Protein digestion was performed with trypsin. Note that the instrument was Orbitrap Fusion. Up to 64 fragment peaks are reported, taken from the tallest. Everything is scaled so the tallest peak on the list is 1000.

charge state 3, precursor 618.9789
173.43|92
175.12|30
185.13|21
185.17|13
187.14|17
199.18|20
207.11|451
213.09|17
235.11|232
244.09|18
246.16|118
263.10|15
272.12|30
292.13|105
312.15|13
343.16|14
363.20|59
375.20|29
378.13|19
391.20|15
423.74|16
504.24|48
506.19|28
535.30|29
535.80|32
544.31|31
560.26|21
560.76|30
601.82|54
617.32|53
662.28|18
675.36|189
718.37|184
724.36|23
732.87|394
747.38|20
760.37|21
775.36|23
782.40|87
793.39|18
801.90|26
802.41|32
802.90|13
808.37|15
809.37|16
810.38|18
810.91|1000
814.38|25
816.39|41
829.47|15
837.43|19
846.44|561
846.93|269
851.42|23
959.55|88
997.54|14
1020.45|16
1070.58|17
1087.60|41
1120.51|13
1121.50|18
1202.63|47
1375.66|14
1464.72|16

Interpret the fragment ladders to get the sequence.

The precursor ion (m/z 618.9789, charge 3+) has a neutral mass of 1853.915 Da.

y series, C-terminal residue first, counted from water plus a proton (19.018):
y1 175.12: +156.10 = R
y2 246.16: +71.04 = A
y3 375.20: +129.04 = E
y4 504.24: +129.04 = E
y5 617.32: +113.08 = L/I
y6 718.37: +101.05 = T
y8 959.55: +241.18 = a mass that would fit K + L/I
y9 1087.60: +128.05 = Q
y10 1202.63: +115.03 = D
y12 1464.72: +262.09 = a mass that would fit D + F, or M + M
The last y ion falls 390.20 short of MH+, which corresponds to an unread stretch

Start at 1.007 (a proton) and follow the b series from the N-terminus:
b2 235.11: +234.10 = a mass that would fit A + Y, or F + S, or H + P
b3 292.13: +57.02 = G
b4 391.20: +99.07 = V

Result: [gap 234.10]GV[gap 262.09]DQ[gap 241.18]TLEEAR, incomplete where a mass is shown. Mass does not tell L from I, so L stands for either.

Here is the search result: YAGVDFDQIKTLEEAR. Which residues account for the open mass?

234.10 Da is YA, whose residues add up to 234.100.
262.09 Da is DF, whose residues add up to 262.095.
241.18 Da is IK, whose residues add up to 241.179.
Calculated mass 1853.916 Da; observed 1853.915 Da.

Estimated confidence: 0.99
Labelled peaks:
y14(2+)	810.91
a2	207.11
y12(2+)	732.87
b2	235.11
y11(2+)	675.36
y6	718.37
y2	246.16
b3	292.13
y8	959.55
y13(2+)	782.40
a4	363.20
y10(2+)	601.82
y5	617.32
y4	504.24
y10	1202.63
y9	1087.60
y9-NH3(2+)	535.80
y9(2+)	544.31
int GVD	272.12
y1	175.12
y9-H2O(2+)	535.30
y3	375.20
int DFDQ	506.19
y14-H2O(2+)	801.90
y12-NH3(2+)	724.36
int DFD	378.13
y15-H2O(2+)	837.43
int DQ	244.09
y9-NH3	1070.58
y12	1464.72
y7(2+)	423.74
int DF	263.10
b4	391.20
int AGVD	343.16